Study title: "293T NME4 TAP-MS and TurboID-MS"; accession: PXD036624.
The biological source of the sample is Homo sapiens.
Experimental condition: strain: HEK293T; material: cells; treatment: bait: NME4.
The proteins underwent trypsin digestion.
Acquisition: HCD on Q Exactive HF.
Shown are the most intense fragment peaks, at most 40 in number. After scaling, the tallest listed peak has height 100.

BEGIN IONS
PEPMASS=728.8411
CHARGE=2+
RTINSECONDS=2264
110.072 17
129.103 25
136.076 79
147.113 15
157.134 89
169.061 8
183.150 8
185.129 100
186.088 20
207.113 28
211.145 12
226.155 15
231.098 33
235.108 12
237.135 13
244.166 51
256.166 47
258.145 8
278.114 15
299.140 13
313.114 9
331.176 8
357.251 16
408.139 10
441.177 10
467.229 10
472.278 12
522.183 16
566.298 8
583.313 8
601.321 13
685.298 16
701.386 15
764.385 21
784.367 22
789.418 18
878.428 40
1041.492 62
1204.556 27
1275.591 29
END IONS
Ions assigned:
110.072,H immonium
169.061,b2-NH3
186.088,b2
231.098,y2
313.114,b4-NH3
467.229,y4
Top candidate: ANSGLSMESIHVPD
Estimated confidence: 50%
Observed mass: 1455.668 Da